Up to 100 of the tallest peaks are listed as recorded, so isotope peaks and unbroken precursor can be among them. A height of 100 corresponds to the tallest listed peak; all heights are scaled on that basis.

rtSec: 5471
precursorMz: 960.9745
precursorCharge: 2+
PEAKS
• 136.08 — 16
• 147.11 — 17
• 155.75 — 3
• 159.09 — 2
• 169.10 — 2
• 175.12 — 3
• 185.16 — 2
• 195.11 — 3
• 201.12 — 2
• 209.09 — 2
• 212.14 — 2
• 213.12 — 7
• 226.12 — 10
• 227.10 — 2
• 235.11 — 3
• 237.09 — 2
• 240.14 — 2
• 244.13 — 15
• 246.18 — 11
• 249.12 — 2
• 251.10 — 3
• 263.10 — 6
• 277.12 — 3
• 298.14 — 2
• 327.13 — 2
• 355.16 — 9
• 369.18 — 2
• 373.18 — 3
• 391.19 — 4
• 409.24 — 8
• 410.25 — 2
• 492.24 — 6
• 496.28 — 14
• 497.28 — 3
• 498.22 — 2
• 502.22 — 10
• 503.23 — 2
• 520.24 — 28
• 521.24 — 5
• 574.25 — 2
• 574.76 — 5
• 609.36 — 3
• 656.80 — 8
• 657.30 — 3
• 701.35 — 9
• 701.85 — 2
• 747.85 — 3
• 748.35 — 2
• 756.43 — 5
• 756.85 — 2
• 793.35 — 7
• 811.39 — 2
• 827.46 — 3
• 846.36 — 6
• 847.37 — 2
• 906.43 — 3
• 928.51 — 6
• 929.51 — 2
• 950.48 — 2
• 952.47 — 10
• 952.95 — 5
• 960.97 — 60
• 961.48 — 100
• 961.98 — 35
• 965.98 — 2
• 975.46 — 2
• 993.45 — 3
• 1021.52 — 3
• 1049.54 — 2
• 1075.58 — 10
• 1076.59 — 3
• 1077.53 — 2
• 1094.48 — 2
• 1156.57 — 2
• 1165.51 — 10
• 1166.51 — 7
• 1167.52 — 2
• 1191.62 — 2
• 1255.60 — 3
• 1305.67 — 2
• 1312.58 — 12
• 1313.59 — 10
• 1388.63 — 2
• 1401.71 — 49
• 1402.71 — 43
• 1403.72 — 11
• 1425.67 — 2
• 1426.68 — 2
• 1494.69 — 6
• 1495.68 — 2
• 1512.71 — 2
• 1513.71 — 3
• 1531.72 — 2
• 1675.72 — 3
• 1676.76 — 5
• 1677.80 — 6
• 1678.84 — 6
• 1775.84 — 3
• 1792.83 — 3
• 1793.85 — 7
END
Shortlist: {"KDFEPNDFTAFISYVK": "confident"}
PTMs: none; Mass error: +2.0 ppm; Neutral mass: 1919.934 Da
Peak annotations:
136.08	imm(Y)
147.11	y1
201.12	int IS
226.12	b2-H2O
227.10	b2-NH3
235.11	int DF-CO
244.13	b2
246.18	y2
249.12	int FT
251.10	int SY
263.10	int DF
277.12	int FE
327.13	int PND
373.18	b3-H2O
391.19	b3
409.24	y3
410.25	y3 iso1
492.24	a4
496.28	y4
497.28	y4 iso1
502.22	b4-H2O
503.23	b4-H2O iso1
520.24	b4
521.24	b4 iso1
574.25	b10-H2O^2
574.76	b10-NH3^2
609.36	y5
656.80	b11^2
657.30	b11^2 iso1
701.35	y12^2
701.85	y12^2 iso1
747.85	b13-H2O^2
748.35	b13-H2O^2 iso1
756.43	y6
756.85	b13^2
827.46	y7
846.36	b7
847.37	b7 iso1
928.51	y8
929.51	y8 iso1
952.47	precursor-NH3^2
960.97	precursor^2
961.48	precursor^2 iso1
961.98	precursor^2 iso2
993.45	b8
1075.58	y9
1076.59	y9 iso1
1094.48	b9
1165.51	b10
1166.51	b10 iso1
1167.52	b10 iso2
1312.58	b11
1313.59	b11 iso1
1401.71	y12
1402.71	y12 iso1
1403.72	y12 iso2
1425.67	b12
1426.68	b12 iso1
1494.69	b13-H2O
1495.68	b13-H2O iso1
1512.71	b13
1513.71	y13-NH3
1677.80	y14
1775.84	y15-NH3
1792.83	y15

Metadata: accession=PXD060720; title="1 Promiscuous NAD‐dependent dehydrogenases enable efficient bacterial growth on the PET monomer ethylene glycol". This one is from Paracoccus denitrificans SD1. Experimental condition: material: cells. Enzyme used for proteolysis: trypsin. Instrument: Orbitrap Exploris 480, HCD.